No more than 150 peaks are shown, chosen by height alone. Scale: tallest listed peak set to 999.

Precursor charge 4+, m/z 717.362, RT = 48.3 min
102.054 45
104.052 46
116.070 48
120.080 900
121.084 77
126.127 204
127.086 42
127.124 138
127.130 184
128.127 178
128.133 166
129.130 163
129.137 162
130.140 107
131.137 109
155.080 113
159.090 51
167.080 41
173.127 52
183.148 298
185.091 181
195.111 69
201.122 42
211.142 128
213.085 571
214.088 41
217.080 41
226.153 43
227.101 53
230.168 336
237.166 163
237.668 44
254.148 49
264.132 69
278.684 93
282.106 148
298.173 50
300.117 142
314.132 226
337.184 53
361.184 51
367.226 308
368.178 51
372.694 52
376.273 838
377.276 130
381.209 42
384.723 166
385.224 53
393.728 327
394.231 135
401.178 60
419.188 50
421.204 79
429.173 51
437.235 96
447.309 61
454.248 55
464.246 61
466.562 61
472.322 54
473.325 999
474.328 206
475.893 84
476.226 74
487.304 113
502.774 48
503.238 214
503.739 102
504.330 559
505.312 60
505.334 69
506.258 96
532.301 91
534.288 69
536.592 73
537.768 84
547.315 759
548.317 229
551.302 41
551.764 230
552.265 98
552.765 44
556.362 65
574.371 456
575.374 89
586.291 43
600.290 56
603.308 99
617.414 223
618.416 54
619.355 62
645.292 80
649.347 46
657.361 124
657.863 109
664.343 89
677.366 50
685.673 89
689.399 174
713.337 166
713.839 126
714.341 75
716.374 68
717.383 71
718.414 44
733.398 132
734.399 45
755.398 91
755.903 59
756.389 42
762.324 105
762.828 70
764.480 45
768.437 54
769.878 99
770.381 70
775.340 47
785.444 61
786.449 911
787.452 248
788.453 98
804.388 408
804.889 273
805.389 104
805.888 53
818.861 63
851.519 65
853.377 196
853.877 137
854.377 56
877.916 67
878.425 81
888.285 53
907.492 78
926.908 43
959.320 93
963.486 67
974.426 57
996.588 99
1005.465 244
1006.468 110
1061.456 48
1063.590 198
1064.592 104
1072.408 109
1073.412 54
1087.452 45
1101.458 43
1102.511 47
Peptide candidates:
  [TMT6plex]-HPT[Phospho]PPPS[Phospho]PPPELSFPLPDTPK[TMT6plex] | 0.99
Mods: a TMT 6/10/11-plex tag on the N-terminus, phosphorylation on T3, phosphorylation on S7 and a TMT 6/10/11-plex tag on K21; Elemental formula: C122[13C]8H200N26[15N]2O40P2; Protein: Uncharacterized protein acin1a isoform X1 (acin1a, A0A8M2BIJ9); Residues: 252-272; Order not fixed by the main ion series: P2-T3, P4-E11, S13-F14, P15-L16
Peak assignments:
- y_2, 473.325
- y_5, 786.449
- immonium F, 120.080
- y_1, 376.273
- b_3-H3PO4, 547.315
- internal PD, 213.085
- y_3, 574.371
- tag ion, 230.168
- y_5++, 393.728
- b_1, 367.226
- internal PL-CO, 183.148
- y_5 isotope, 787.452
- b_7-H3PO4, 1005.465
- b_8-H3PO4++, 551.764
- b_3-H3PO4 isotope, 548.317
- internal PDT, 314.132
- b_7-H3PO4++, 503.238
- y_2 isotope, 474.328
- reporter, 126.127
- b_13-H2O++, 853.377
- reporter, 127.130
- internal PD-CO, 185.091
- reporter, 128.127
- y_4, 689.399
- y_5-H2O++, 384.723
- reporter, 128.133
- b_11-H3PO4++, 713.337
- reporter, 129.130
- y_2++, 237.166
- reporter, 129.137
- reporter, 127.124
- b_13-H2O++ isotope, 853.877
- y_5++ isotope, 394.231
- y_1 isotope, 377.276
- internal PL, 211.142
- b_11-H3PO4++ isotope, 713.839
- b_7-H3PO4 isotope, 1006.468
- reporter, 131.137
- reporter, 130.140
- b_11++, 762.324
- b_7-H3PO4++ isotope, 503.739
- y_7, 996.588
- b_12-H3PO4++, 769.878
- b_8-H3PO4++ isotope, 552.265
- y_5 2nd isotope, 788.453
- internal PPEL, 437.235
- y_3-H2O++, 278.684
- y_3 isotope, 575.374
- b_3, 645.292
- internal PPPE, 421.204
- immonium F isotope, 121.084
- b_11-H3PO4++ 2nd isotope, 714.341
- b_11++ isotope, 762.828
- b_12-H3PO4++ isotope, 770.381
- internal PPPEL, 534.288
- internal PP, 195.111
- y_3-H2O, 556.362
- b_12++, 818.861
- b_13-H2O++ 2nd isotope, 854.377
- b_9-H3PO4++, 600.290
- y_5-H2O, 768.437
- y_5-H2O++ isotope, 385.224
- internal PE, 227.101
- internal LS-CO, 173.127
- b_8-H3PO4, 1102.511
- immonium E, 102.054
- y_2++ isotope, 237.668
- b_8-H3PO4++ 2nd isotope, 552.765
- b_14-H2O++, 926.908
- internal LS, 201.122
- internal DT, 217.080
- internal PD isotope, 214.088

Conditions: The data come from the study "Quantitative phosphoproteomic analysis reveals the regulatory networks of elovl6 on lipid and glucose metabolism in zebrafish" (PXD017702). The specimen is from Danio rerio. The study asks how loss of the fatty acid elongase elovl6 rewires lipid and glucose metabolism in zebrafish liver. Livers of wild-type and elovl6 knockout fish (three fish pooled per sample, three samples per genotype) were analysed by transcriptomics, TMT proteomics and TMT phosphoproteomics. These runs are high-pH fractions of one TMT-labelled, phosphopeptide-enriched pool holding both genotypes. The sample: material: liver; extract: IMAC phosphopeptide enrichment; tmt mix: wild type and elovl6 knockout livers. Digest: trypsin. How were the spectra acquired? On Q Exactive Plus, using HCD.